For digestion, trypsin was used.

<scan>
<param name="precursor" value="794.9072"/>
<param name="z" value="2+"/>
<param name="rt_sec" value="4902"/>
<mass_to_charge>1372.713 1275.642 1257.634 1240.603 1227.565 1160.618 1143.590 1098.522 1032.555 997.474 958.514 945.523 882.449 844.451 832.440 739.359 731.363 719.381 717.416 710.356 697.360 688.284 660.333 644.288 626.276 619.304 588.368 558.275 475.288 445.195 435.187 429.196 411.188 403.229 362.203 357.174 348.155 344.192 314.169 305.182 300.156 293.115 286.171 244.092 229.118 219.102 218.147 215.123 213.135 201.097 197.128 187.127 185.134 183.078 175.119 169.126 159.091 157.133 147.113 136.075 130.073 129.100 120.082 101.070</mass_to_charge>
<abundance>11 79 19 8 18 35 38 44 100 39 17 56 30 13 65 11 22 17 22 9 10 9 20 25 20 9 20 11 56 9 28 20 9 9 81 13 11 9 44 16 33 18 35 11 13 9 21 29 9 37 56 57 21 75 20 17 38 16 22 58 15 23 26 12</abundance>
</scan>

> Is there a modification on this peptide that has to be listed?
Yes. The peptide carries the following: acetylation on the N-terminus.

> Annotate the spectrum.
147.113	y1 +K
218.147	y2 +A
305.182	y3 +S
362.203	y4 +G
475.288	y5 +I
588.368	y6 +I
717.416	y7 +E
832.440	y8 +D
945.523	y9 +L
1032.555	y10 +S
1160.618	y11 +Q
1275.642	y12 +D
314.169	b3 +(+42.01)-SAL
429.196	b4 +D
644.288	b6 +QS
344.192	y4-H2O
1143.590	y11-NH3
1257.634	y12-H2O
183.078	b2-H2O
411.188	b4-H2O
626.276	b6-H2O
739.359	b7-H2O
229.118	internal LD
244.092	internal DQ
300.156	internal ALD
357.174	internal LDQ
445.195	internal SLDE
101.070	imm(Q)

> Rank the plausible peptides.
(+42.01)-SALDQSLDEIIGSAK
How sure: high, 99%
Next best: none found

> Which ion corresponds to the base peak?
At m/z 1032.555: y10, corresponding to the last 10 residues (SLDEIIGSAK), charge 1+.

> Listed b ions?
b3, b4 and b6.

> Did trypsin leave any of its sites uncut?
Missed sites: 0.

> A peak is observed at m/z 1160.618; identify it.
The ion y11 gives the peak at m/z 1160.618; it corresponds to the last 11 residues (QSLDEIIGSAK), charge 1+.